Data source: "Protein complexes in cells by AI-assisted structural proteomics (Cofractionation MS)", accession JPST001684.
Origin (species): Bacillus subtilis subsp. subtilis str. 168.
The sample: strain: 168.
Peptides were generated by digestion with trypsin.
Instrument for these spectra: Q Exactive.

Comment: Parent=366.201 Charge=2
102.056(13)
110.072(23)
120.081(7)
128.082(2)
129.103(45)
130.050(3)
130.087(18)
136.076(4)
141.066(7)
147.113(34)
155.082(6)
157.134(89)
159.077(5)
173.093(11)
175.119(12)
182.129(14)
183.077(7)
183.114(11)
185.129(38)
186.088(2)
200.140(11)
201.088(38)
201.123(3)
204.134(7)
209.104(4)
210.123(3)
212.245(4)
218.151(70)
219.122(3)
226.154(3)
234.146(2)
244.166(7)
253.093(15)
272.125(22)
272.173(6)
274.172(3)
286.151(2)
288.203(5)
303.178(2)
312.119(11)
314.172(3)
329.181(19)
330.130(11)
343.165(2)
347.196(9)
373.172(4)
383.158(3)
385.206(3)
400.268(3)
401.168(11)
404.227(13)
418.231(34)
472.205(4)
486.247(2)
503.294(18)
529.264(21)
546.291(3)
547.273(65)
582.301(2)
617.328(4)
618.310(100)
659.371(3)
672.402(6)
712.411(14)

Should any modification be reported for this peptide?
None to report.

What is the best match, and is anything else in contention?
LAEAEAK (confidence 99%)

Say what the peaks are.
* 147.113 = y1+
* 218.151 = y2+
* 347.196 = y3+
* 418.231 = y4+
* 547.273 = y5+
* 618.310 = y6+
* 185.129 = b2+
* 314.172 = b3+
* 385.206 = b4+
* 129.103 = y1-H2O+
* 130.087 = y1-NH3+
* 200.140 = y2-H2O+
* 201.123 = y2-NH3+
* 329.181 = y3-H2O+
* 529.264 = y5-H2O+
* 157.134 = a2+
* 173.093 = AE-CO internal
* 183.077 = AE-H2O internal
* 201.088 = AE internal
* 272.125 = AEA internal
* 312.119 = EAE-H2O internal
* 330.130 = EAE internal
* 401.168 = AEAE internal
* 102.056 = E immonium

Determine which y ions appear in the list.
y1, y2, y3, y4, y5 and y6.